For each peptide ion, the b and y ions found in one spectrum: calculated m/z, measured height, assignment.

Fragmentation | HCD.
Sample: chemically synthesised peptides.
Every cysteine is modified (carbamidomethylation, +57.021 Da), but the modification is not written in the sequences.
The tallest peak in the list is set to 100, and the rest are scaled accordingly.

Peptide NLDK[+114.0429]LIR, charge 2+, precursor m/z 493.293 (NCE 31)
(758.452, 100.0) "y5" | (401.287, 27.0) "y3" | (643.425, 26.0) "y4" | (175.119, 23.0) "y1" | (288.203, 20.0) "y2" |
(436.272, 19.0) "y6^2" | (228.134, 12.0) "b2" | (871.536, 10.0) "y6" | (322.216, 2.0) "y4^2" | (343.161, 2.0) "b3" |
(379.730, 2.0) "y5^2" | (698.383, 2.0) "b5"

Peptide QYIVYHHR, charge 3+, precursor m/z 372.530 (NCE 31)
(449.237, 100.0) "y3" | (312.178, 94.0) "y2" | (612.300, 92.0) "y4" | (225.122, 71.0) "y3^2" | (306.654, 66.0) "y4^2" |
(175.119, 64.0) "y1" | (356.188, 64.0) "y5^2" | (711.369, 34.0) "y5" | (412.730, 20.0) "y6^2" | (156.593, 6.0) "y2^2" |
(292.129, 2.0) "b2" | (405.213, 2.0) "b3" | (494.262, 2.0) "y7^2" | (824.453, 2.0) "y6" | (471.235, 1.0) "b7^2"

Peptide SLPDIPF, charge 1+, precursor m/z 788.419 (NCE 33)
(263.139, 100.0) "y2" | (298.176, 40.0) "b3" | (413.203, 20.0) "b4" | (201.123, 11.0) "b2" | (526.287, 11.0) "b5" |
(588.303, 10.0) "y5" | (376.223, 8.0) "y3"

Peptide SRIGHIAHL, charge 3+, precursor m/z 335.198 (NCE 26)
(735.426, 100.0) "b7" | (551.305, 80.0) "b5" | (414.246, 60.0) "b4" | (132.102, 52.0) "y1" | (269.161, 47.0) "y2" |
(276.156, 47.0) "b5^2" | (340.198, 41.0) "y3" | (368.217, 30.0) "b7^2" | (436.746, 26.0) "b8^2" | (664.389, 20.0) "b6" |
(332.698, 18.0) "b6^2" | (244.140, 16.0) "b2" | (295.674, 14.0) "y5^2" | (357.224, 6.0) "b3" | (380.727, 5.0) "y7^2"